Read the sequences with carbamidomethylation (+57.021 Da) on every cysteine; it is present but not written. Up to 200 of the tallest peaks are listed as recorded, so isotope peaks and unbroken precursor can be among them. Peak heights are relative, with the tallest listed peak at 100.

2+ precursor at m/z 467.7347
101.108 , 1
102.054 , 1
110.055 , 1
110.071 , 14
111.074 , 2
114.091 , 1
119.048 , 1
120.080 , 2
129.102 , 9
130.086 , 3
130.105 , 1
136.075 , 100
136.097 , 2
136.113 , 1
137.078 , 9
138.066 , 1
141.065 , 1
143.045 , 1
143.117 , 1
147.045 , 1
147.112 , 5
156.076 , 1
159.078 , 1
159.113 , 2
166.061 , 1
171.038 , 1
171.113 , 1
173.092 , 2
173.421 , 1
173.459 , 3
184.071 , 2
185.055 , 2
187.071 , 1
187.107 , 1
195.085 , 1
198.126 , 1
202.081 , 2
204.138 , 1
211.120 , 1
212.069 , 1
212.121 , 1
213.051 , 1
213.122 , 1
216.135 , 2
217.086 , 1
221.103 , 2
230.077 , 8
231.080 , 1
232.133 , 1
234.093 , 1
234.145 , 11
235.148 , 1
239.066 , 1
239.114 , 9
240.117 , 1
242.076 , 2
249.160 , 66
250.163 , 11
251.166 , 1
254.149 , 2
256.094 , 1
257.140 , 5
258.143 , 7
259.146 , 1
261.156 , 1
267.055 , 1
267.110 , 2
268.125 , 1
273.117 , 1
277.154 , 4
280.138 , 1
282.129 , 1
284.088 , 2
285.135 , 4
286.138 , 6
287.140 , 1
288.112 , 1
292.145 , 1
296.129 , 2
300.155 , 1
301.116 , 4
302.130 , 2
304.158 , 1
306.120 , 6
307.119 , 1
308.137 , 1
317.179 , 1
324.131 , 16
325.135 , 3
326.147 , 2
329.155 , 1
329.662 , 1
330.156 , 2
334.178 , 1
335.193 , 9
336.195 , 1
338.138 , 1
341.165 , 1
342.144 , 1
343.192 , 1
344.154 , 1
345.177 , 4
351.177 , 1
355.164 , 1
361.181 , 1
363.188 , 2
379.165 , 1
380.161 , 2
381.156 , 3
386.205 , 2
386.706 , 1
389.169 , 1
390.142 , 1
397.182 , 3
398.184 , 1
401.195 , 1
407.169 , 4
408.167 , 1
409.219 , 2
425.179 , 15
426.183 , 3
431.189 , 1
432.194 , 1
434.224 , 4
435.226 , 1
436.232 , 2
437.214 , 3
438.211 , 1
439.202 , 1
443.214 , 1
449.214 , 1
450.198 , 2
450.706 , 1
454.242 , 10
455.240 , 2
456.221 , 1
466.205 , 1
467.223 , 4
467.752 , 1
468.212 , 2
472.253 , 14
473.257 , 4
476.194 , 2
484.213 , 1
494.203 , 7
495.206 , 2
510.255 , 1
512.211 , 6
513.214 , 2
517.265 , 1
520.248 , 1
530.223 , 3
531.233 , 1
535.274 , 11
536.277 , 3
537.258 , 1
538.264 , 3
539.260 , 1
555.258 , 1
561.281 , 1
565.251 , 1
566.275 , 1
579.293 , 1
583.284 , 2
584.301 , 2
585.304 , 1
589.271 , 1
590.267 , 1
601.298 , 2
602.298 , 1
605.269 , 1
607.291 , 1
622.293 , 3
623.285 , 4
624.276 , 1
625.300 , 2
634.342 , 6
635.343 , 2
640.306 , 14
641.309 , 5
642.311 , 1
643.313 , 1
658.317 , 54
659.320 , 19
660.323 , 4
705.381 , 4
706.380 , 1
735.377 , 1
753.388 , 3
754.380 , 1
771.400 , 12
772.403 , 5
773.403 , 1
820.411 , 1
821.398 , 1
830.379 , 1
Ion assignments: 147.112 = y1 +K, 234.145 = y2 +S, 335.193 = y3 +T, 472.253 = y4 +H, 601.298 = y5 +E, 658.317 = y6 +G, 329.662 = y6++, 771.400 = y7 +I, 386.205 = y7++, 277.154 = b2 +YI, 334.178 = b3 +G, 129.102 = y1-H2O, 130.086 = y1-NH3, 216.135 = y2-H2O, 317.179 = y3-H2O, 454.242 = y4-H2O, 583.284 = y5-H2O, 292.145 = y5-H2O++, 640.306 = y6-H2O, 753.388 = y7-H2O, 754.380 = y7-NH3, 249.160 = a2, 143.117 = IG-CO internal, 159.078 = GE-CO internal, 171.113 = IG internal, 187.071 = GE internal, 211.120 = HT-CO internal, 221.103 = HT-H2O internal, 239.114 = HT internal, 267.110 = EH internal, 300.155 = IGE internal, 306.120 = GEH-H2O internal, 308.137 = HTS-H2O internal, 324.131 = GEH internal, 326.147 = HTS internal, 425.179 = GEHT internal, 437.214 = IGEH internal, 101.108 = imm. K, 102.054 = imm. E, 110.071 = imm. H, 136.075 = imm. Y, 111.074 = imm. H M+1, 130.105 = y1-H2O M+1, 137.078 = imm. Y M+1, 235.148 = y2 M+1, 240.117 = HT internal M+1, 250.163 = a2 M+1, 251.166 = a2 M+2, 325.135 = GEH internal M+1, 336.195 = y3 M+1, 386.706 = y7++ M+1, 426.183 = GEHT internal M+1, 473.257 = y4 M+1, 602.298 = y5 M+1, 641.309 = y6-H2O M+1, 642.311 = y6-H2O M+2, 643.313 = y6-H2O M+3, 659.320 = y6 M+1, 660.323 = y6 M+2, 772.403 = y7 M+1, 773.403 = y7 M+2
Best match: YIGEHTSK
Match confidence: 99%
Modifications: none; Molecular formula: C41H63N11O14; Calculated monoisotopic mass: 933.4556 Da; Matched intensity: 67%; Bond coverage: 7 of 7; From protein: Biotin synthase (bioB, Q8REU0); Residues: 169-176; Species: Fusobacterium nucleatum; Measured neutral mass: 933.455 Da; Residues whose order the peaks leave open: none

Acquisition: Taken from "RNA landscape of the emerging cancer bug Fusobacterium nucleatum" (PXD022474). This sample is of Fusobacterium nucleatum subsp. nucleatum ATCC 23726 origin. Sample conditions: strain: ATCC 23726. Peptides were produced with trypsin as the protease. Instrument: Orbitrap Fusion; fragmentation: HCD.